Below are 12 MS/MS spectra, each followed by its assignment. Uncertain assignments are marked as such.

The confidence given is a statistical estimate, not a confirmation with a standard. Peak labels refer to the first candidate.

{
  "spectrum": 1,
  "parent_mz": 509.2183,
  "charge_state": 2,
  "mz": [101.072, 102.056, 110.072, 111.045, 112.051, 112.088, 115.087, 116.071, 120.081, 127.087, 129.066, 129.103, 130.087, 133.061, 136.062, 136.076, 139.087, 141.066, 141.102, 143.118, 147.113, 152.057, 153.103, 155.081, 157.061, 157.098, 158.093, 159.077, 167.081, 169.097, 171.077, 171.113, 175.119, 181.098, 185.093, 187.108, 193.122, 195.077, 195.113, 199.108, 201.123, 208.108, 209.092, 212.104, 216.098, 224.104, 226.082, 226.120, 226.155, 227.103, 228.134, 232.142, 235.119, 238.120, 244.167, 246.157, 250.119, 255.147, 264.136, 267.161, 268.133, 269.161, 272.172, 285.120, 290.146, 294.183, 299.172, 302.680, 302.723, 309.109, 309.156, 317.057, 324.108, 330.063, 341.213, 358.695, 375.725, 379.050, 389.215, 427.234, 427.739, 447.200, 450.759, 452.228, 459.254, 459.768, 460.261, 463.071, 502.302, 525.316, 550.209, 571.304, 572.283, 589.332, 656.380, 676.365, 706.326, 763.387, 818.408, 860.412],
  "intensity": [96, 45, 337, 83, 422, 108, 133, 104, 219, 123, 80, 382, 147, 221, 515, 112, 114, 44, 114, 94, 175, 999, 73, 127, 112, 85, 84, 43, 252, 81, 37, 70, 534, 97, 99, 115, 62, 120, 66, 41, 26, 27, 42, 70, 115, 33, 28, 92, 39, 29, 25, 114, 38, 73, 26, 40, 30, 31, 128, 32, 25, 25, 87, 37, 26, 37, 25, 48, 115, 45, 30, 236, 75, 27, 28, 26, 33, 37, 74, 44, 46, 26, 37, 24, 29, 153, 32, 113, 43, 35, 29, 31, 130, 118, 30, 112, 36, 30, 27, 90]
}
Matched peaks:
y1 +R: 175.119
y2 +D: 290.146
y3 +V: 389.215
y4 +L: 502.302
y5 +S: 589.332
y6 +S: 676.365
y1-17: 158.093
b2-98: 157.061
R-17 immonium: 112.088
Candidates:
#1 SS(ph)SSSLVDR	0.55
#2 S(ph)SSSSLVDR	0.35
The site of the modification is ambiguous.

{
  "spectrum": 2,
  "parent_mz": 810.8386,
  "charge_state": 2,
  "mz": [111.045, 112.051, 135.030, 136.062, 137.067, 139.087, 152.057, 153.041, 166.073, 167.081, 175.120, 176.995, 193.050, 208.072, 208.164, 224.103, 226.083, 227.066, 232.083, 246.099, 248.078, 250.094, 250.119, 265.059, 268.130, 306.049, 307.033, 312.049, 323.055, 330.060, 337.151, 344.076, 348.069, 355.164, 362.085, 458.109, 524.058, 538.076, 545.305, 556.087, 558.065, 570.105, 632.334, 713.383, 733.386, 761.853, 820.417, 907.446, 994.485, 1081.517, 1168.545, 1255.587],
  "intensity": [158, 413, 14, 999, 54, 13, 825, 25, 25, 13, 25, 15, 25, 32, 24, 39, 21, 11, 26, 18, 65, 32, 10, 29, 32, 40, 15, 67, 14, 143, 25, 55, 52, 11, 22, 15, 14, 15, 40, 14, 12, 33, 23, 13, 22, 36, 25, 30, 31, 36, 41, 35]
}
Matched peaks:
y1 +R: 175.120
y5: 545.305
y6 +S: 632.334
y7 +T: 733.386
y8 +S: 820.417
y9 +S: 907.446
y10 +S: 994.485
y11 +S: 1081.517
y12 +S: 1168.545
y13 +S: 1255.587
b2 +S(ph)P: 265.059
b2-98: 167.081
b3-98: 268.130
b4-98: 355.164
precursor-98^2: 761.853
Candidates:
#1 S(ph)PTSSSSSSTSPATTR	0.90
Mods: phosphorylation on S1 | Elemental formula: C59H102N19O32P | Order not shown by the fragments: S1-P2, P12-T15

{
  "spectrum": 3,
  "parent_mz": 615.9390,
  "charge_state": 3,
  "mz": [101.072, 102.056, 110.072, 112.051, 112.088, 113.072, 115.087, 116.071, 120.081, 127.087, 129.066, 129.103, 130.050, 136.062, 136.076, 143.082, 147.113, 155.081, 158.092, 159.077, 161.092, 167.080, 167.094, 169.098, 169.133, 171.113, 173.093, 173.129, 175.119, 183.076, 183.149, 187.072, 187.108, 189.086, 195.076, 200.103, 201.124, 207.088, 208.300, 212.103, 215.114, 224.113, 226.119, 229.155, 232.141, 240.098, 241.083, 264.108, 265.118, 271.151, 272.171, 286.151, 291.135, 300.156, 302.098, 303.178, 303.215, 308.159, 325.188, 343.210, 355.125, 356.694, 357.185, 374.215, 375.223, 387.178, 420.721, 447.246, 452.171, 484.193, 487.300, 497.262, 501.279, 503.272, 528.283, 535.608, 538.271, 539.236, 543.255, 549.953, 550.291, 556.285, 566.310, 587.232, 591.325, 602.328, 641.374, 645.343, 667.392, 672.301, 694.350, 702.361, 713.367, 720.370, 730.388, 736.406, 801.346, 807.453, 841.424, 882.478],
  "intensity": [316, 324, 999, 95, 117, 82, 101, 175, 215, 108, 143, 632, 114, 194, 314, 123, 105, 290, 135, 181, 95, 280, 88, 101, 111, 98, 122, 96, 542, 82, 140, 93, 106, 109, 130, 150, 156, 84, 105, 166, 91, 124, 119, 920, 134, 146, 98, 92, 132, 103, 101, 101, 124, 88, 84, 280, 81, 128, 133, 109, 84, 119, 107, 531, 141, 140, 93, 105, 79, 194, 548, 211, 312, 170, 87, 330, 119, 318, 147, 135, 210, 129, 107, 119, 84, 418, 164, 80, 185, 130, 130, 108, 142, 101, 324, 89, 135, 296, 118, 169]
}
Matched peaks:
y1 +R: 175.119
y2 +G: 232.141
y3 +A: 303.178
y4 +A: 374.215
y5 +L: 487.300
y6 +D: 602.328
y7 +Q: 730.388
y1-17: 158.092
y2-17: 215.114
y3-17: 286.151
y4-17: 357.185
y7-18^2: 356.694
y8-17: 841.424
y8-18^2: 420.721
a1: 102.056
a2: 265.118
int. AAG: 200.103
int. DLA: 300.156
Q immonium: 101.072
R-17 immonium: 112.088
Y immonium: 136.076
Candidates:
#1 EYKS(ph)AEEAQQDLAAGR	0.80
#2 EY(ph)KSAEEAQQDLAAGR	0.10
The site of the modification is ambiguous.

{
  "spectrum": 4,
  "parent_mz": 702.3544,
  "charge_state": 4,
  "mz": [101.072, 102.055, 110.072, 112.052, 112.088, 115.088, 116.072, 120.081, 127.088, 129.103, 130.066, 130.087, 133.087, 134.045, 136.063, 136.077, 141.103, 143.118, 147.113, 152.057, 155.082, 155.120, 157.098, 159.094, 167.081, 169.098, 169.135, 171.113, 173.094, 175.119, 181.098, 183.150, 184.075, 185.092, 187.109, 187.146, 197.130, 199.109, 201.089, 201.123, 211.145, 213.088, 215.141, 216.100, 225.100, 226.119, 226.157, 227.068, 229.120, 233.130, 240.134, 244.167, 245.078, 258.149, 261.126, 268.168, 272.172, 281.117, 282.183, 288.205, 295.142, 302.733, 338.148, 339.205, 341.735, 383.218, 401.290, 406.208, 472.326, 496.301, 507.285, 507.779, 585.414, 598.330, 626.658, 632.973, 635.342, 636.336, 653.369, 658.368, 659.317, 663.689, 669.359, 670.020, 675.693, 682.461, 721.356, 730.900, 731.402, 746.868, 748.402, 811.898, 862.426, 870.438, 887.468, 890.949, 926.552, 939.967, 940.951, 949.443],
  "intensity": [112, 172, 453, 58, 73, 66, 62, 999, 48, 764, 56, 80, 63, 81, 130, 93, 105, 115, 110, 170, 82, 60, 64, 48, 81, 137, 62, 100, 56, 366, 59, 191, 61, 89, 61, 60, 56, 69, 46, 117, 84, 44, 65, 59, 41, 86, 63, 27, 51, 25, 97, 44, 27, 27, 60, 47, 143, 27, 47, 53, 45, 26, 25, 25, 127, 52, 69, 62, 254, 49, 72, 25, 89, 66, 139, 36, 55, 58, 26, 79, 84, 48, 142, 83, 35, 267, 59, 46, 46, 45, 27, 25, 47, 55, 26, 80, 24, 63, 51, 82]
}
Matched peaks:
y1 +R: 175.119
y2 +L: 288.205
y3 +L: 401.290
y4 +A: 472.326
y5 +L: 585.414
y6 +P: 682.461
y6^2: 341.735
y8 +ED: 926.552
y11^2 +DVE: 635.342
b2 +EK: 258.149
b6: 653.369
b17^2: 940.951
b2-18: 240.134
b6-17: 636.336
a1: 102.055
int. GPL: 268.168
int. PAL: 282.183
int. PLQ: 339.205
Q immonium: 101.072
H immonium: 110.072
R-17 immonium: 112.088
Candidates:
#1 EKGPLQPALLDAHS(ph)DVEEDPLALLR	0.90
Mods: phosphorylation on S14 | Elemental formula: C120H197N32O43P | Order not shown by the fragments: E1-K2, G3-Q6, P7-S14, D15-E17, E18-D19

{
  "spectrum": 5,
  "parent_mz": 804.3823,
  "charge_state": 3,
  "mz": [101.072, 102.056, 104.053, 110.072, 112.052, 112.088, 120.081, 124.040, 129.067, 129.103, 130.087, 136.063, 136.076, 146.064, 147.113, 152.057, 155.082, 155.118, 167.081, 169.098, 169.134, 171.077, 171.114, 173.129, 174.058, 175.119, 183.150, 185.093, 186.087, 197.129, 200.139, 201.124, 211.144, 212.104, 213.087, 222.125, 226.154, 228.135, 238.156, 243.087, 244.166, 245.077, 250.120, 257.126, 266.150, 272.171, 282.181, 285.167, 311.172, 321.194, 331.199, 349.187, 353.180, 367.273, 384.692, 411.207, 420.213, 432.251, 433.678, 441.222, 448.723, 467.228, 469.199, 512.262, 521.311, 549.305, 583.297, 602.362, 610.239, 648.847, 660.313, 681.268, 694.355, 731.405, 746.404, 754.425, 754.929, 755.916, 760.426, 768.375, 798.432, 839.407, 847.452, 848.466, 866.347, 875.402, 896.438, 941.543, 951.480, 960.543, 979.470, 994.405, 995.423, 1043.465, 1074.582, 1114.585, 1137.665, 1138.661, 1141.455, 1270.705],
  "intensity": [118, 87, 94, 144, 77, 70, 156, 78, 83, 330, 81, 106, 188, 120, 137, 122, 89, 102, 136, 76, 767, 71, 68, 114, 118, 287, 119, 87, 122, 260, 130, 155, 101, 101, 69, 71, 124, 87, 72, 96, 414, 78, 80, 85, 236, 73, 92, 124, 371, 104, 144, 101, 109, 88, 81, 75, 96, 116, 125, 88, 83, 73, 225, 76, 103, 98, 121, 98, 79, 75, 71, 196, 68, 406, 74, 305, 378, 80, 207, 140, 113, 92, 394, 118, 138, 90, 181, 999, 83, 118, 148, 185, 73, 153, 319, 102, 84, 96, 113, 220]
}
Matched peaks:
y1 +K: 147.113
y2 +P: 244.166
y3 +S: 331.199
y4 +T: 432.251
y6 +GL: 602.362
y8 +GT: 760.426
y9 +S: 847.452
y10 +L: 960.543
y11 +N: 1074.582
y13 +PV: 1270.705
b2 +RQ: 285.167
b5 +S(ph)SA: 610.239
b6 +A: 681.268
b8 +GQ: 866.347
b8^2: 433.678
b9^2 +A: 469.199
b10 +G: 994.405
b11 +M(ox): 1141.455
y1-18: 129.103
y1-17: 130.087
y2-18: 226.154
b4-98: 441.222
b5-98: 512.262
b6-98: 583.297
b8-98: 768.375
b8-98^2: 384.692
b9-98: 839.407
b9-98^2: 420.213
b10-98: 896.438
b10-98^2: 448.723
b11-98: 1043.465
int. AGQ: 257.126
int. PVN: 311.172
Q immonium: 101.072
M immonium: 104.053
R-17 immonium: 112.088
Candidates:
#1 RQS(ph)SAAGQAGM(ox)PVNLSGTGLTSPK	0.60
#2 RQSS(ph)AAGQAGM(ox)PVNLSGTGLTSPK	0.40
The site of the modification is ambiguous.

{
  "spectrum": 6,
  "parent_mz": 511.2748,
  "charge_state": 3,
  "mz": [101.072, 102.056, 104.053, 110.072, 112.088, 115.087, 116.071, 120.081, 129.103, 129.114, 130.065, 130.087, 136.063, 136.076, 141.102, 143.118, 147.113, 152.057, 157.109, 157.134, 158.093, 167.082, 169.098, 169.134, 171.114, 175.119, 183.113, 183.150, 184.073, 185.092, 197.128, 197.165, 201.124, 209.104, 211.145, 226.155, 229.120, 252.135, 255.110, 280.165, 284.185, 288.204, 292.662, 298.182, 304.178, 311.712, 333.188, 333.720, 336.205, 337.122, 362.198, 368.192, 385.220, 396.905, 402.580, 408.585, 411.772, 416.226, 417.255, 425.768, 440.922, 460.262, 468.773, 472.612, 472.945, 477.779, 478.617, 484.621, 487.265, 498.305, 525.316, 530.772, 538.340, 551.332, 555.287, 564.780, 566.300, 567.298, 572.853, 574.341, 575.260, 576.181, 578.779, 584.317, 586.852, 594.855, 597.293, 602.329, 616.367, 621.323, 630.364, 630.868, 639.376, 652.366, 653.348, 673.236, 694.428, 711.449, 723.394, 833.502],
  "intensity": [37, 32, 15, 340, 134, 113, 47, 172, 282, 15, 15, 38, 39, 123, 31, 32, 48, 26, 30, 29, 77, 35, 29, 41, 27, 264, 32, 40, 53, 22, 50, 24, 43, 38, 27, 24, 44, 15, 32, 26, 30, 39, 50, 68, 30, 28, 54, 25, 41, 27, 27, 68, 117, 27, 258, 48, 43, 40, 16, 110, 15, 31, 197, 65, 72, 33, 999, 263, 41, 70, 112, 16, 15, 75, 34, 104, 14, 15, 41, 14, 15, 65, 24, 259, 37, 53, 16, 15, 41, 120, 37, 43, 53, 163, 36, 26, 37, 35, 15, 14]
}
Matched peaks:
y1 +R: 175.119
y3 +AS: 333.188
b2 +LD: 229.120
b3 +R: 385.220
b4 +I: 498.305
b5^2 +P: 298.182
b6 +V: 694.428
b7^2 +R: 425.768
y1-18: 157.109
y1-17: 158.093
y4-98: 416.226
y5-98: 487.265
y6-98: 584.317
y6-98^2: 292.662
y9-98^2: 468.773
y10-98^2: 525.316
b3-17: 368.192
b7-17: 833.502
b7-17^2: 417.255
b10-98^2: 551.332
b11-98^2: 586.852
b12-98^2: 630.364
a2: 201.124
precursor-98^3: 478.617
int. PA-28: 141.102
int. PA: 169.098
int. PV-28: 169.134
int. IP-28: 183.150
int. PV: 197.128
int. IP: 211.145
R-17 immonium: 112.088
R immonium: 129.114
b12-98^2+i: 630.868
Candidates:
#1 LDRIPVRPAT(ph)ASR	0.99
Mods: phosphorylation on T10 | Elemental formula: C62H111N22O21P | Order not shown by the fragments: L1-D2, P8-T10, A11-S12

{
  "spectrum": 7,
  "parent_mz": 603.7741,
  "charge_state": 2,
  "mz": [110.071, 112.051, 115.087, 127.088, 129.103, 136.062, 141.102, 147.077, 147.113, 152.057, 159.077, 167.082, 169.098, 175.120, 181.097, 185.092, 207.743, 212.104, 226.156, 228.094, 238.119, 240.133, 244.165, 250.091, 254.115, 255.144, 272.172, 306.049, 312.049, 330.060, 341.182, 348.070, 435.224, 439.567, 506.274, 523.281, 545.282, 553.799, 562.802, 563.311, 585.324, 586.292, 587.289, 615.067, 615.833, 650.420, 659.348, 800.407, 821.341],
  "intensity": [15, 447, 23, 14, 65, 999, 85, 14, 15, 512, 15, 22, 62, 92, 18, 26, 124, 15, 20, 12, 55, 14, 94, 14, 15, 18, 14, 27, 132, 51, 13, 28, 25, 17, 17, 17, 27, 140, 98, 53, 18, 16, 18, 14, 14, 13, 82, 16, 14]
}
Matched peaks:
y1 +K: 147.113
y2 +P: 244.165
y8: 800.407
b2 +AP: 169.098
b3 +A: 240.133
y1-18: 129.103
y2-18: 226.156
y9-98^2: 435.224
a2: 141.102
Candidates:
#1 APAS(ph)PSAETAPK	0.90
Mods: phosphorylation on S4 | Elemental formula: C48H80N13O21P | Order not shown by the fragments: A1-P2, P5-A10

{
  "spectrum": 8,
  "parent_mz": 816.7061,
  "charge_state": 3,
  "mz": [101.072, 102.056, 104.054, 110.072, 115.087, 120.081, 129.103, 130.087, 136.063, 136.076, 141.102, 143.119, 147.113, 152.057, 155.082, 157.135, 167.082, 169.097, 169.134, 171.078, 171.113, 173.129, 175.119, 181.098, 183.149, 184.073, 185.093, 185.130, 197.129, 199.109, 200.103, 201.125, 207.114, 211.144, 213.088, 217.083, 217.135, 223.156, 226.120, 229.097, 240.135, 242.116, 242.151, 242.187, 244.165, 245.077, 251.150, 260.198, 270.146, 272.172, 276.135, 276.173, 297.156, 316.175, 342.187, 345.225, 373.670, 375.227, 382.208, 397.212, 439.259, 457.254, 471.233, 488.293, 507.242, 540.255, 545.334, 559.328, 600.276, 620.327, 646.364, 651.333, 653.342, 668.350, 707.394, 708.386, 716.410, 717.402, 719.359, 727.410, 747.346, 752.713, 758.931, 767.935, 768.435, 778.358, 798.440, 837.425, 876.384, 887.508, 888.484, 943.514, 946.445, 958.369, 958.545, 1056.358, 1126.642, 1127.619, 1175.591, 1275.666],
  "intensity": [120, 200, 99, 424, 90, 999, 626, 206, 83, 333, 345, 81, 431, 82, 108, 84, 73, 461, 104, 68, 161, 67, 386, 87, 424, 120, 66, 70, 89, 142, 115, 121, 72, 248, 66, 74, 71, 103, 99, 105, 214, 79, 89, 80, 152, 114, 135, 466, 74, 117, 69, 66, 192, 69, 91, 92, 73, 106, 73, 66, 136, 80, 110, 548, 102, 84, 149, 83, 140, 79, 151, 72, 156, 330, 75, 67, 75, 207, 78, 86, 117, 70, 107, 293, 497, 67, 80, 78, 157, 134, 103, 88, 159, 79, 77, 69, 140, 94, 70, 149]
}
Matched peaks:
y1 +K: 147.113
y2 +L: 260.198
y4 +PM: 488.293
y5 +A: 559.328
y6 +S: 646.364
y7 +A: 717.402
y9 +GL: 887.508
y10 +A: 958.545
y12 +PA: 1126.642
b2 +HI: 251.150
y1-18: 129.103
y1-17: 130.087
y2-18: 242.187
b9-18: 1056.358
a2: 223.156
int. AAG: 200.103
int. PAA: 240.135
int. AGL: 242.151
int. TPA: 270.146
int. PAAG: 297.156
int. PML: 342.187
M immonium: 104.054
H immonium: 110.072
F immonium: 120.081
Y immonium: 136.076
Candidates:
#1 HIM(ox)SGSY(ph)DSFTPAAGLASAPMLK	0.40
#2 HIM(ox)S(ph)GSYDSFTPAAGLASAPMLK	0.20
#3 HIM(ox)SGS(ph)YDSFTPAAGLASAPMLK	0.20
#4 HIM(ox)SGSYDS(ph)FTPAAGLASAPMLK	0.05
The site of the modification is ambiguous.

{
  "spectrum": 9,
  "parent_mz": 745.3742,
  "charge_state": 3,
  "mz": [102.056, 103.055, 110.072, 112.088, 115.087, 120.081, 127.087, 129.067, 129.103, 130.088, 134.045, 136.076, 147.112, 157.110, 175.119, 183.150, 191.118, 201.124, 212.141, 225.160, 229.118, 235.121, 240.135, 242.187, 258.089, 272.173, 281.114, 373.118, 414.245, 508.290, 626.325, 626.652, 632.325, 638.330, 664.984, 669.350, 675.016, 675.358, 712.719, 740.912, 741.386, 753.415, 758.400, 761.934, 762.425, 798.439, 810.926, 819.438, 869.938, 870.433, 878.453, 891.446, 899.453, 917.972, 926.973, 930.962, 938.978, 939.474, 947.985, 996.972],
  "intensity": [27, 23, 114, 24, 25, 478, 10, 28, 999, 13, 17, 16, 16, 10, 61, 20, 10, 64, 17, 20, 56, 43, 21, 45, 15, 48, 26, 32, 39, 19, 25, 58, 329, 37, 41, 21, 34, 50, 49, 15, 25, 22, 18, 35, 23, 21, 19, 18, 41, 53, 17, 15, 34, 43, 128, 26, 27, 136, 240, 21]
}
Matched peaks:
y1 +R: 175.119
y2 +P: 272.173
y7^2: 414.245
y13^2: 810.926
y16^2 +PC(cam)D: 996.972
y16^3: 664.984
b2 +LK: 242.187
y1-18: 157.110
y13-98^2: 761.934
y14-98^2: 819.438
y15-98^2: 899.453
y16-98^2: 947.985
b2-17: 225.160
precursor-98^3: 712.719
E immonium: 102.056
R-17 immonium: 112.088
Candidates:
#1 LKPC(cam)DLVRS(ph)EENLATRPR	0.75
#2 LKPC(cam)DLVRSEENLAT(ph)RPR	0.15
The site of the modification is ambiguous.

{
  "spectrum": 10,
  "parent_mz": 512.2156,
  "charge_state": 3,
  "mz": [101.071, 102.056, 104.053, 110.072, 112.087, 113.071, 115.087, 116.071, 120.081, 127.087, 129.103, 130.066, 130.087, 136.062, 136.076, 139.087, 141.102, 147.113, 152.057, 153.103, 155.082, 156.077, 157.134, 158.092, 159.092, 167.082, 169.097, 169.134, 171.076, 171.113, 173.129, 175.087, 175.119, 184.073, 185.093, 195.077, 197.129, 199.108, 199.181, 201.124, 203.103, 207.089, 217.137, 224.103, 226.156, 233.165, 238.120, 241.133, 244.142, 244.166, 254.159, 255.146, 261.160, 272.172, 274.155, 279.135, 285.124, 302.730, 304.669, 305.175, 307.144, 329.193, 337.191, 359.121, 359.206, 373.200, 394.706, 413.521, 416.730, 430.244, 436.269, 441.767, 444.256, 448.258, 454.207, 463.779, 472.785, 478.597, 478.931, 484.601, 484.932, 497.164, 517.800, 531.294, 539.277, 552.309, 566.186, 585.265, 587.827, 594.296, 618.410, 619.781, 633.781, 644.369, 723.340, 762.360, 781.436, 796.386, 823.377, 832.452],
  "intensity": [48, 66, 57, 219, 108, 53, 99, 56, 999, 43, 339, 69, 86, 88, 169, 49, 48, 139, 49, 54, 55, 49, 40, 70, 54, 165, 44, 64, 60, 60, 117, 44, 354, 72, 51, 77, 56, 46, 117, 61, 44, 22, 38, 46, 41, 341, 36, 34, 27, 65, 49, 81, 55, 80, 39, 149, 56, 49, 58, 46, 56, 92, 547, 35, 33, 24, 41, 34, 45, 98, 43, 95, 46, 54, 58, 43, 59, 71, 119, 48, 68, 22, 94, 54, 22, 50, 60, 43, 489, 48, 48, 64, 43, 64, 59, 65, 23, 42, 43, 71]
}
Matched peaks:
y1 +R: 175.119
y3 +PS: 359.206
y4 +A: 430.244
y6^2 +SR: 337.191
y7^2 +D: 394.706
y10^2 +HED: 585.265
b2 +TP: 199.108
y1-17: 158.092
y2-18: 244.142
y11-98^2: 619.781
a2: 171.113
E immonium: 102.056
H immonium: 110.072
R-17 immonium: 112.087
Candidates:
#1 TPS(ph)HEDDSRAPSR	0.95
Mods: phosphorylation on S3 | Elemental formula: C57H92N21O27P | Order not shown by the fragments: T1-P2, H4-D6, S8-R9, P11-S12

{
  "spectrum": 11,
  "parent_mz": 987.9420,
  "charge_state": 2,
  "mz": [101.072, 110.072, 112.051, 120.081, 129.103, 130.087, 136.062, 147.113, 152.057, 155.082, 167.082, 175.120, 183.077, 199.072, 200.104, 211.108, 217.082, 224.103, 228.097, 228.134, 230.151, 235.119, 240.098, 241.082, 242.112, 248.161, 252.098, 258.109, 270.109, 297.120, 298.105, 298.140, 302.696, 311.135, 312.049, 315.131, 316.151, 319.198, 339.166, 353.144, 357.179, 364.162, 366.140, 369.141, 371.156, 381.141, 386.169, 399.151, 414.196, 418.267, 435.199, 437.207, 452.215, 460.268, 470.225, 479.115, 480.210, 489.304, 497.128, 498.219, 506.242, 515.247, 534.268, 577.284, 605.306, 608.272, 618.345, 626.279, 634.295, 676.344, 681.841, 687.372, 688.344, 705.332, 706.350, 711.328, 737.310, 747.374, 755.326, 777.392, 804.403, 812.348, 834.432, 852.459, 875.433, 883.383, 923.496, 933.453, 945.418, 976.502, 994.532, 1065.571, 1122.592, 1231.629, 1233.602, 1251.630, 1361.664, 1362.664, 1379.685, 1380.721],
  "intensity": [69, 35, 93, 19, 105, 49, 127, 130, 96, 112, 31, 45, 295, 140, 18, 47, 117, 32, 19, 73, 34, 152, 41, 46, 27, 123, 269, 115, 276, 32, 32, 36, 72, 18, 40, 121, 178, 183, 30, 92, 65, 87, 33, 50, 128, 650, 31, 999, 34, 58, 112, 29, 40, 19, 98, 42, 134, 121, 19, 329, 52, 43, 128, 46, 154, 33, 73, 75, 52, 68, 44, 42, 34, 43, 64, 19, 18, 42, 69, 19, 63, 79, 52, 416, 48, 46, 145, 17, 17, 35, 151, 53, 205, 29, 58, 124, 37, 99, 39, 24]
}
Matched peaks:
y1 +K: 147.113
y2 +T: 248.161
y3 +A: 319.198
y4 +V: 418.267
y5 +A: 489.304
y6 +E: 618.345
y8 +PH: 852.459
y9 +A: 923.496
y10 +A: 994.532
y11 +A: 1065.571
y12 +G: 1122.592
y13 +E: 1251.630
y14 +Q: 1379.685
y16^2 +EV: 804.403
b4: 497.128
y1-18: 129.103
y1-17: 130.087
y2-18: 230.151
y14-17: 1362.664
y14-17^2: 681.841
b2-98: 183.077
b3-98: 270.109
b4-98: 399.151
b4-18: 479.115
b5-98: 498.219
b6-98: 626.279
b7-98: 755.326
b8-98: 812.348
b9-98: 883.383
int. SE-18: 199.072
int. GAA: 200.104
int. SE: 217.082
int. VQ: 228.134
int. PH: 235.119
int. QE-18: 240.098
int. QE: 258.109
int. QEG-18: 297.120
int. SEV-18: 298.140
int. QEG: 315.131
int. SEV: 316.151
int. EVQ-18: 339.166
int. EVQ: 357.179
int. PHE: 364.162
int. QEGA: 386.169
int. VQEG: 414.196
int. APHE: 435.199
int. PHEAV: 534.268
int. PHEAVA: 605.306
Q immonium: 101.072
H immonium: 110.072
Candidates:
#1 (ac)-S(ph)ASEVQEGAAAPHEAVATK	0.60
#2 (ac)-SAS(ph)EVQEGAAAPHEAVATK	0.35
The site of the modification is ambiguous.

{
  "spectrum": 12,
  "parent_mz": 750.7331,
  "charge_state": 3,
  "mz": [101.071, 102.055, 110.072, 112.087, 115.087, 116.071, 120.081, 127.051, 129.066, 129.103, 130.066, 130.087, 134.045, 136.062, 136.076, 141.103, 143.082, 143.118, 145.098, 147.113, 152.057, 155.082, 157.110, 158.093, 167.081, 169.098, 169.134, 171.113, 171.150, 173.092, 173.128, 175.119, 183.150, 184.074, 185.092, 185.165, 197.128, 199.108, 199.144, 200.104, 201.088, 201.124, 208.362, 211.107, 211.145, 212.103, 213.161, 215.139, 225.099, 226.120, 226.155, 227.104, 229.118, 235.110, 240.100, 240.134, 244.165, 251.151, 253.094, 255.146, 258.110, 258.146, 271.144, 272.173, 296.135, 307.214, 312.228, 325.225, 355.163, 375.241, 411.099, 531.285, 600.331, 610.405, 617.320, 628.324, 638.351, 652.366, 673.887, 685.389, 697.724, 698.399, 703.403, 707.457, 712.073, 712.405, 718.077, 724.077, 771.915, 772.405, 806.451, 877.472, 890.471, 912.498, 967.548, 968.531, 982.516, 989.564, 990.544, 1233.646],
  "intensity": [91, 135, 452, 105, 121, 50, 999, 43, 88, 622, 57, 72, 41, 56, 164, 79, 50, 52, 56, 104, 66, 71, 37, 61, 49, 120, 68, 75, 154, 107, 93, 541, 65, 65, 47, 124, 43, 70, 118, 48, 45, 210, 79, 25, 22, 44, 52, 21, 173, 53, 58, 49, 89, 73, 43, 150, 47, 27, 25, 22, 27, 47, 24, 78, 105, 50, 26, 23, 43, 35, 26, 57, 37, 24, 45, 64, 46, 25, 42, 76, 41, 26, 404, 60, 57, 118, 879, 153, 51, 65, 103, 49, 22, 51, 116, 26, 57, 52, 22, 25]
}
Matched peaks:
y1 +R: 175.119
y7: 806.451
y12^2: 638.351
b2 +VV: 199.144
b3 +I: 312.228
b6 +AAR: 610.405
b7 +P: 707.457
y1-18: 157.110
y1-17: 158.093
y15-98^2: 771.915
b14-98^2: 673.887
a2: 171.150
precursor-98^3: 718.077
Q immonium: 101.071
R-17 immonium: 112.087
F immonium: 120.081
Candidates:
#1 VVIAARPTS(ph)AQGGRPTSAFKR	0.60
#2 VVIAARPT(ph)SAQGGRPTSAFKR	0.30
The site of the modification is ambiguous.

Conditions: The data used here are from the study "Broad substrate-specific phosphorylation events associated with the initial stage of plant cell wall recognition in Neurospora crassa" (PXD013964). Taxon: Neurospora crassa. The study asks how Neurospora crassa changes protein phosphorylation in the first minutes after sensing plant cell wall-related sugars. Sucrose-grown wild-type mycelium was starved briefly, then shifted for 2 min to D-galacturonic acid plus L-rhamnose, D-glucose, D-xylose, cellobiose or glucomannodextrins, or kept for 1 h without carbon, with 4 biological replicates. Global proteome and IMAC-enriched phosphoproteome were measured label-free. Protease used: trypsin. Instrument used: Q Exactive.